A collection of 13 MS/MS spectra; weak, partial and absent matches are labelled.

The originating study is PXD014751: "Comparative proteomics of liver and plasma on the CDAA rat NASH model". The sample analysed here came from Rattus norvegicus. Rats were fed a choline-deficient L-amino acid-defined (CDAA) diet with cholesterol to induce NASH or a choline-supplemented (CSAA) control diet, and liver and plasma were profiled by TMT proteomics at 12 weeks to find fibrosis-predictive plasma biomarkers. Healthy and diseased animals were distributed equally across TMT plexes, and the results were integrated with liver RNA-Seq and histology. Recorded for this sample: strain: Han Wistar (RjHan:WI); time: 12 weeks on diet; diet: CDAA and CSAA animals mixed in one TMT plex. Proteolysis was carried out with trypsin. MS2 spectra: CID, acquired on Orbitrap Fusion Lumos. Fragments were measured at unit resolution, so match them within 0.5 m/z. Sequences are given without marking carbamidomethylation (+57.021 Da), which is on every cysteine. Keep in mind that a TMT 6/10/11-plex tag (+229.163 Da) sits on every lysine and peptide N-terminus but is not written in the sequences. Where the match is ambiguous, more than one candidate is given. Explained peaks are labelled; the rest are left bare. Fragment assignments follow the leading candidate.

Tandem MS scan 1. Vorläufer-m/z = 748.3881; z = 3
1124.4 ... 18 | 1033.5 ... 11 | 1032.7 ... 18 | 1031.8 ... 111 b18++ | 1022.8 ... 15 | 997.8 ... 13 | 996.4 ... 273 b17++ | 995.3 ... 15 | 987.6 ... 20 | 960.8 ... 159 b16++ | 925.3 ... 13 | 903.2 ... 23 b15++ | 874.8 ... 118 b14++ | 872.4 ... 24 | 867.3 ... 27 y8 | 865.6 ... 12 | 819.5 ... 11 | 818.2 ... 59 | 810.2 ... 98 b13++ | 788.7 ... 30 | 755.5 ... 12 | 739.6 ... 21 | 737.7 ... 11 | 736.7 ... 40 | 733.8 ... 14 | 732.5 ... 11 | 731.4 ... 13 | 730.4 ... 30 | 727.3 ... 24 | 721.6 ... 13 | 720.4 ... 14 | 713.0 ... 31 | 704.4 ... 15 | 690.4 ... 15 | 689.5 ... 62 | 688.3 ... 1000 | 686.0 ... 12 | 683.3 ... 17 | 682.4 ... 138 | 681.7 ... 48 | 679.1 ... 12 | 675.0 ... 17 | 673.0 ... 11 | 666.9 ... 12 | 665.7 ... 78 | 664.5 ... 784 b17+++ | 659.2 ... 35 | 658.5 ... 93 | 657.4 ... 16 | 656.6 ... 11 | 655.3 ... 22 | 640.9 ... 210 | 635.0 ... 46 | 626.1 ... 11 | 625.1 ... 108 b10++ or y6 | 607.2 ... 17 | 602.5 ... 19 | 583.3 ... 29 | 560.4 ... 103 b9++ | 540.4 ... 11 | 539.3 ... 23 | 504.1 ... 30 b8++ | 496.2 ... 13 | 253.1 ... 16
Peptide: AVGLISHVLEQNQEGDAAY
Confidence: almost certain

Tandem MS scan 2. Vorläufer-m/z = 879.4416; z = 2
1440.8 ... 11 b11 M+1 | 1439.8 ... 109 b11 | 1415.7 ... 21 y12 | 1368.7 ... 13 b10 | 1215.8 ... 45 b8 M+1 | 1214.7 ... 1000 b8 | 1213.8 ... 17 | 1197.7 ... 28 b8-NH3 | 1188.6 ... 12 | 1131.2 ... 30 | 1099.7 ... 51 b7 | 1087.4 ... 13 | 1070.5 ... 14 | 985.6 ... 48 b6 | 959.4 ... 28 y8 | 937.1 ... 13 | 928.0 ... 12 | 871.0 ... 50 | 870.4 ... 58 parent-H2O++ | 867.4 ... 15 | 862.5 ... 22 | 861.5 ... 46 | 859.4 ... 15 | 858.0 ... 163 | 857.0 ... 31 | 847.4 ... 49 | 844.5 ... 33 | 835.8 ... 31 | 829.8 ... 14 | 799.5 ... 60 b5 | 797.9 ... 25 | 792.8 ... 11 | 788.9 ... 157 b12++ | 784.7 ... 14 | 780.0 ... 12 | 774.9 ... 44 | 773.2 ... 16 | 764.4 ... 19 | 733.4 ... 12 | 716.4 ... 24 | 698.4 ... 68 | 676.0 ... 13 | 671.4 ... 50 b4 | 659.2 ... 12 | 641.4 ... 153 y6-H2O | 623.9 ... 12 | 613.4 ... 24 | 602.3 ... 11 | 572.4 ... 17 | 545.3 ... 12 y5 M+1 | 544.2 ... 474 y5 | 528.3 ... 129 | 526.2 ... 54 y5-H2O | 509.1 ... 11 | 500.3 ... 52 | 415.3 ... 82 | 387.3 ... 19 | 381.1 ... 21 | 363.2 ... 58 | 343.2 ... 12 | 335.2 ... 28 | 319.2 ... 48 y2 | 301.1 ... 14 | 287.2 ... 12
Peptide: ITQVQWNDPGAHY
Confidence: almost certain

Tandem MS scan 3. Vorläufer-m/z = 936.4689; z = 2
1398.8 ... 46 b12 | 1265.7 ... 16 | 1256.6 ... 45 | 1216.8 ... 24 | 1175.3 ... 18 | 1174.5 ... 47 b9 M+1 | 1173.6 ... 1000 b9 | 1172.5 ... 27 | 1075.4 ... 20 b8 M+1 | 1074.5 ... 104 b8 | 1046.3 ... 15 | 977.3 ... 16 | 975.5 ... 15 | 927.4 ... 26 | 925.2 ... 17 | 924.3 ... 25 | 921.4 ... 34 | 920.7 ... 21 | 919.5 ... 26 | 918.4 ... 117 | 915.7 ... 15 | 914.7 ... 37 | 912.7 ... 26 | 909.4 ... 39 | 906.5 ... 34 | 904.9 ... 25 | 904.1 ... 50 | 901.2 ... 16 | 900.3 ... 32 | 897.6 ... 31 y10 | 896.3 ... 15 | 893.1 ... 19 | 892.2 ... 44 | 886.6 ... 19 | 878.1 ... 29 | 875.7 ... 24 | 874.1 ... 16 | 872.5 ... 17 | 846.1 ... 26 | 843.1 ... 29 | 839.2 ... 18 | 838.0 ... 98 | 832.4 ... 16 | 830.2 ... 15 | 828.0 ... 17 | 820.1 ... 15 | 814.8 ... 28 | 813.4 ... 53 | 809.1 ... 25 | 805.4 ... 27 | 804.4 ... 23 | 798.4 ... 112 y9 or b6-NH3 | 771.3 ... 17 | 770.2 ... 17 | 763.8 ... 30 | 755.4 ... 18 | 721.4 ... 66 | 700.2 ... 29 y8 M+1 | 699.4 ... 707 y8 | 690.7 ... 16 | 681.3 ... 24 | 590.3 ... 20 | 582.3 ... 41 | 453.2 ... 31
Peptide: NAIDDGCVVPGAGAVEV
Confidence: highly likely

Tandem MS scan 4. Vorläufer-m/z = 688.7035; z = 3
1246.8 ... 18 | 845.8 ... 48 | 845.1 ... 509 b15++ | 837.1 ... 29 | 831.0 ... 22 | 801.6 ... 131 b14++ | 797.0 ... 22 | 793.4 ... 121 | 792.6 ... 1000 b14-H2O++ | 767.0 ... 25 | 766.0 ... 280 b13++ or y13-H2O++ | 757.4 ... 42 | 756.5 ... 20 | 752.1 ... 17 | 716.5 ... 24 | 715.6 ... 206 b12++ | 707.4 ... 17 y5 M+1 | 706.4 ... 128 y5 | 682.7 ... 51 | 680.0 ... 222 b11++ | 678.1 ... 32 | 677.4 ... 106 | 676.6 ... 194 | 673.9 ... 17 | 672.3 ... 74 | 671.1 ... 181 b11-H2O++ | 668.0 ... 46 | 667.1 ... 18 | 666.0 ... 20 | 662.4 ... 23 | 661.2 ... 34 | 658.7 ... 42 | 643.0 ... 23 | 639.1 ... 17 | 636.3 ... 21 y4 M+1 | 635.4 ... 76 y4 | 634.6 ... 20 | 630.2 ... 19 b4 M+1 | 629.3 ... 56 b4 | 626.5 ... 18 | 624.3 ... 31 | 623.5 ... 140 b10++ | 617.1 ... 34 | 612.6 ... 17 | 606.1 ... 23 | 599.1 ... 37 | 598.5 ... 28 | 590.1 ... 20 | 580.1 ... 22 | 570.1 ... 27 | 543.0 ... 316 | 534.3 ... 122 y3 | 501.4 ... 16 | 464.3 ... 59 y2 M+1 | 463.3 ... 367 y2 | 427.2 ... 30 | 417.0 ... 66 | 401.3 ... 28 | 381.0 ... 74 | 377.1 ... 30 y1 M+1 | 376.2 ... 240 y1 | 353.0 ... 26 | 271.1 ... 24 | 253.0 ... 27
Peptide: N(deam)GNLPEFGDAIATASK
Confidence: about even
Other contenders: NGN(deam)LPEFGDAIATASK (less likely)
These differ only in where the modification sits.

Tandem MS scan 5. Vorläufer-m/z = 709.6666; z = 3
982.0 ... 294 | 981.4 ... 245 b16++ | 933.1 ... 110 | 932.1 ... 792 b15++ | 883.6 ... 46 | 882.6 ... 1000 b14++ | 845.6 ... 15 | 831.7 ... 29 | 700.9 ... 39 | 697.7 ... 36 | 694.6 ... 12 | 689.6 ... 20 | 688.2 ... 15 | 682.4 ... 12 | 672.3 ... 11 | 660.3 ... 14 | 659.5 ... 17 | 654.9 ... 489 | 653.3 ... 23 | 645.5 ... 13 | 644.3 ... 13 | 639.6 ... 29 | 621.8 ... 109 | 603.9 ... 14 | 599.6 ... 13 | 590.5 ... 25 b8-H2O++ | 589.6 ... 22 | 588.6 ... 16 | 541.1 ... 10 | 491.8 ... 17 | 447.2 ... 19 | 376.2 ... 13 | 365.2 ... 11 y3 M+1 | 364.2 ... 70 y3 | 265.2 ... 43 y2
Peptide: DM(ox)EDFVQSSGEHGVVVF
Confidence: highly likely

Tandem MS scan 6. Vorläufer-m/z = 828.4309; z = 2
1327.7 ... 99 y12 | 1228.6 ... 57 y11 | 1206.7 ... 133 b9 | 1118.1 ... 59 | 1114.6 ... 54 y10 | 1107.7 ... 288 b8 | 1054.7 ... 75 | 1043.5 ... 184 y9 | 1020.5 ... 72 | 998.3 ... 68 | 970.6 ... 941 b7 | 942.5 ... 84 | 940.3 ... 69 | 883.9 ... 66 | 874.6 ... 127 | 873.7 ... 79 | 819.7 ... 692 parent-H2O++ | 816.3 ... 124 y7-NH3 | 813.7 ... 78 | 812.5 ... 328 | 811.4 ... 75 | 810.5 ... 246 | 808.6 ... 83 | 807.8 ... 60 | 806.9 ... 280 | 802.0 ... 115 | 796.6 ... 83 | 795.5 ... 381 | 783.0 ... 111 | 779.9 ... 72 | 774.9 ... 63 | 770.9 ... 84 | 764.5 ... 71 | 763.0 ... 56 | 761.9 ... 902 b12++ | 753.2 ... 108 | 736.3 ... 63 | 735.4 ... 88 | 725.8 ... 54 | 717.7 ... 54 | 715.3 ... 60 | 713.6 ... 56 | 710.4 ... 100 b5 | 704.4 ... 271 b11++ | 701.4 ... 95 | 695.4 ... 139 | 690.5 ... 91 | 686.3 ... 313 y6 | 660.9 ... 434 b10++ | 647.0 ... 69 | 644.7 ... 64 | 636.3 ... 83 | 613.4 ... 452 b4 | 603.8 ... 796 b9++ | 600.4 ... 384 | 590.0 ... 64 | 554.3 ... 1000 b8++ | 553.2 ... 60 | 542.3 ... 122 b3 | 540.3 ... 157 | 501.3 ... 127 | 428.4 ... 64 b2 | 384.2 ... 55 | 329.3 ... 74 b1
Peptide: VVNAPIFHVNSDD
Confidence: almost certain

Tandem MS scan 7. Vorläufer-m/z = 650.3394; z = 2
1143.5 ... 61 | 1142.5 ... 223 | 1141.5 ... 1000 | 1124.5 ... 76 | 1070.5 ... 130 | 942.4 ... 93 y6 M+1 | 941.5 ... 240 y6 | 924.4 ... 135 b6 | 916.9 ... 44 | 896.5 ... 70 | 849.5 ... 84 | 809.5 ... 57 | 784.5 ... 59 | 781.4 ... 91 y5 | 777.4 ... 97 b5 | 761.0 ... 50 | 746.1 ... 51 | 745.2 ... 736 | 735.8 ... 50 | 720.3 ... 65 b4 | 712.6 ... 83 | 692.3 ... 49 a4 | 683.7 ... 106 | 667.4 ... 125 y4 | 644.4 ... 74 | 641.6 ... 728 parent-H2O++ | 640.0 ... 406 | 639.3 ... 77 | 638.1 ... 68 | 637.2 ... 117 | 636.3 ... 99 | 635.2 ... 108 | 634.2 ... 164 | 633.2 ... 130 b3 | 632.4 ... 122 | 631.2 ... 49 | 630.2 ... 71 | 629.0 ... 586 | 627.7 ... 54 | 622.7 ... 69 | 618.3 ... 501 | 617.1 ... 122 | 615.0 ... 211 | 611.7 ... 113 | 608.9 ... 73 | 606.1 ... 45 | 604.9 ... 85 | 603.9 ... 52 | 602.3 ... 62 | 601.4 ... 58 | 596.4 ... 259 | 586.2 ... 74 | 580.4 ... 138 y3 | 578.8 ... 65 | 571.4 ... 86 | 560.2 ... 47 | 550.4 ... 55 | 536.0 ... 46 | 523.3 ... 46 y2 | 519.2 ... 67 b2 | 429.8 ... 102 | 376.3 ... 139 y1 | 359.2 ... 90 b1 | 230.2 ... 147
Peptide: ECNSGFK
Confidence: almost certain

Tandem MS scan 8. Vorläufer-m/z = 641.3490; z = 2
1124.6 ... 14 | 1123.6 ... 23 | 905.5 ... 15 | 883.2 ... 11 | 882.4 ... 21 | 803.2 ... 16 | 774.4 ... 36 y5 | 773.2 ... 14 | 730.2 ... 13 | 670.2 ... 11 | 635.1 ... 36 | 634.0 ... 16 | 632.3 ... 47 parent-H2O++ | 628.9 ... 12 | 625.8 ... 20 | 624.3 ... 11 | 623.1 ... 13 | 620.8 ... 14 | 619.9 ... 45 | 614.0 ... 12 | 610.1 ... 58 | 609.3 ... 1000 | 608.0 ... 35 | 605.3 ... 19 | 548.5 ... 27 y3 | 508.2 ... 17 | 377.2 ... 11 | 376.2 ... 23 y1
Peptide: M(ox)MPETAK
Confidence: more likely than not

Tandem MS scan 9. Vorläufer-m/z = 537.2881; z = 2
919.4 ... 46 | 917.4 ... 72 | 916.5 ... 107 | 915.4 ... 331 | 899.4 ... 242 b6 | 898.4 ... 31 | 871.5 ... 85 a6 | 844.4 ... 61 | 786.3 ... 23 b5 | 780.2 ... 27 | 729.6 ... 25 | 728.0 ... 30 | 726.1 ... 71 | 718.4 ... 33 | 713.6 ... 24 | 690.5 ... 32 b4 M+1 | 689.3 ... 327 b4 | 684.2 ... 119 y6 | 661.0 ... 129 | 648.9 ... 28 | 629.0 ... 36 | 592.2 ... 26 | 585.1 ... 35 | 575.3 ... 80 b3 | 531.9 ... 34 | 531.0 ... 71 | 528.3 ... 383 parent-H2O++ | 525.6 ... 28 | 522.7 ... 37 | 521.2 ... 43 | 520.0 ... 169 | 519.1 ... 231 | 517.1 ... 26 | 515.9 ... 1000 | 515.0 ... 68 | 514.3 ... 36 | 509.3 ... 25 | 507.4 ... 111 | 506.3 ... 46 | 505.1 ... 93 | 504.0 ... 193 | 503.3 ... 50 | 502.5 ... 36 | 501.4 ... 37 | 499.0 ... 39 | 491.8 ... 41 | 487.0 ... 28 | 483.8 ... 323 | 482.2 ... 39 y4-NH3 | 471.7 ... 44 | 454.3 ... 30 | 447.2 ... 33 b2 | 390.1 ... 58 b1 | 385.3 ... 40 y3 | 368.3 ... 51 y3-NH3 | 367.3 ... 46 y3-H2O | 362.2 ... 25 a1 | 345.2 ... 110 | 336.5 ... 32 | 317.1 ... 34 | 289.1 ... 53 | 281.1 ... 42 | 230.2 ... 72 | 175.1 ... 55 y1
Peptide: CGQNPLR
Confidence: almost certain

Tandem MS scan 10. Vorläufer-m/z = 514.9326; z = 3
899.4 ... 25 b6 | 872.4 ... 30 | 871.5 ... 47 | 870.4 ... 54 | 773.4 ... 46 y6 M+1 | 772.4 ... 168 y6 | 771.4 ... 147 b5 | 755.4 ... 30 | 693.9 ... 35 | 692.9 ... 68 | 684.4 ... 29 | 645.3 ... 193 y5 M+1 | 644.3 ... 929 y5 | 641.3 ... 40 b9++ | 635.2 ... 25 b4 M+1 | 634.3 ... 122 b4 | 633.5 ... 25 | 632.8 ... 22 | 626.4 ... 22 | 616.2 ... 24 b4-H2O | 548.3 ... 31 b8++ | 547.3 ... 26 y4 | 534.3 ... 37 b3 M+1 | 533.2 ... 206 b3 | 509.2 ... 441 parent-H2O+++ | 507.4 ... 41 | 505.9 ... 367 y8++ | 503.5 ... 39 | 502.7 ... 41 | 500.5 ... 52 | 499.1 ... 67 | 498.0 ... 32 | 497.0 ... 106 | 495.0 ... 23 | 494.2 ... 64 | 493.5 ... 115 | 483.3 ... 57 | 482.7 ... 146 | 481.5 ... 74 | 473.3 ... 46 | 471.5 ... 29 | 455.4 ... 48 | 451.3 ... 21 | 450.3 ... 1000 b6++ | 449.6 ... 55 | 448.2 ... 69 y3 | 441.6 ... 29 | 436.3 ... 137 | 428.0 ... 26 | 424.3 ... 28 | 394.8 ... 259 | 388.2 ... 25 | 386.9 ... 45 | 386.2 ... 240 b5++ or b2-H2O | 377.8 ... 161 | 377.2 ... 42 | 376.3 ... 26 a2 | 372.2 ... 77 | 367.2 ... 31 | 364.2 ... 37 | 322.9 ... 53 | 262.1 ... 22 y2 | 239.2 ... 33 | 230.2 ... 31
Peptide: SSETHQPVWSR
Confidence: almost certain

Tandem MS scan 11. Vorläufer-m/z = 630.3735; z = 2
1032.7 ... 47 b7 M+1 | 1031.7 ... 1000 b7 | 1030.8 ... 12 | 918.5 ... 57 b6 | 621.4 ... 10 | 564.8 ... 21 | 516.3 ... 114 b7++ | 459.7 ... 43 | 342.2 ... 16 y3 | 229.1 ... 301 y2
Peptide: EAFLDLLPL
Confidence: highly likely

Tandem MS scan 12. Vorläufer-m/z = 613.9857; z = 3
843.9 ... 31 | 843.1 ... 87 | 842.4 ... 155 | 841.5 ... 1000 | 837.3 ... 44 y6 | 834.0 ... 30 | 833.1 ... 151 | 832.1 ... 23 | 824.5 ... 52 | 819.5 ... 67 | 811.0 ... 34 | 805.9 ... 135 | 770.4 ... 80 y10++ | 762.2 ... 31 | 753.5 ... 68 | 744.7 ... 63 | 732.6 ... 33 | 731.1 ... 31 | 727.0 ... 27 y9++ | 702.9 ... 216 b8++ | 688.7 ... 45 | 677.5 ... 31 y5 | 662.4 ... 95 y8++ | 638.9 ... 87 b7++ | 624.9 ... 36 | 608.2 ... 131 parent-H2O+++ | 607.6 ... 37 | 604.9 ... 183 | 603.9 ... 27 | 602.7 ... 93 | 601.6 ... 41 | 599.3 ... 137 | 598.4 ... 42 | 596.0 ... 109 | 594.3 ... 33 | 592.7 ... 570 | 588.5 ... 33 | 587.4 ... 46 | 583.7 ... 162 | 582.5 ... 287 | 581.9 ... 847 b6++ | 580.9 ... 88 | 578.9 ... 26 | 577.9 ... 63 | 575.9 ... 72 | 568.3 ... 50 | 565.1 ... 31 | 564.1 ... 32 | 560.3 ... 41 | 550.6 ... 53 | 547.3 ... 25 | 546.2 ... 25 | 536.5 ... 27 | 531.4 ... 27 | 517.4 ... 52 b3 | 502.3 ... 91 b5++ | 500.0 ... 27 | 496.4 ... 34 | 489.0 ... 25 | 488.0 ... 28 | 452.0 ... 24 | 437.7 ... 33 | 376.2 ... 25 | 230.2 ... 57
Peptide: ASEKECLQTCR
Confidence: almost certain

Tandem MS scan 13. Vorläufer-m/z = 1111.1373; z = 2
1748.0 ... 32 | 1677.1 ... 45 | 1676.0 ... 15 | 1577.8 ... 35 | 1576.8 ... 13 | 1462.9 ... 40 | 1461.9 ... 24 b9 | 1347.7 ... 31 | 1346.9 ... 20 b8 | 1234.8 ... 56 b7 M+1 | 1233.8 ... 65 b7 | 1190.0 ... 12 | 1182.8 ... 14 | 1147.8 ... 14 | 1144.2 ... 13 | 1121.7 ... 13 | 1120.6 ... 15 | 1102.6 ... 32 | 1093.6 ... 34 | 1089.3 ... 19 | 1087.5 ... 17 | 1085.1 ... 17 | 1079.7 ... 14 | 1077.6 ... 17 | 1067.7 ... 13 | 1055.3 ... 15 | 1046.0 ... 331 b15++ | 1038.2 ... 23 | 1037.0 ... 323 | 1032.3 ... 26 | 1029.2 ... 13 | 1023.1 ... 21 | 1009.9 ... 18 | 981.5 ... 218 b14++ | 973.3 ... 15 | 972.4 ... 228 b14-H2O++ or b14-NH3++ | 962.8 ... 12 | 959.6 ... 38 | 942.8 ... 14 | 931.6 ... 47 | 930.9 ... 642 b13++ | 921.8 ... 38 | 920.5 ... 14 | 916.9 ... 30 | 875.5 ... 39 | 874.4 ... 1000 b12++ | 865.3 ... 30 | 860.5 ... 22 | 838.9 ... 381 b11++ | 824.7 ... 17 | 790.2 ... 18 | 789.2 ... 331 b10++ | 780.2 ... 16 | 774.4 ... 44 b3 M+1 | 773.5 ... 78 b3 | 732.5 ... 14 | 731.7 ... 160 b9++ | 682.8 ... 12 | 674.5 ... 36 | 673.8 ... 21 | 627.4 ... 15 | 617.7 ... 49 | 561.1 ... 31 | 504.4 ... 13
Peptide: AKDFSLILDDVAITEL
Confidence: almost certain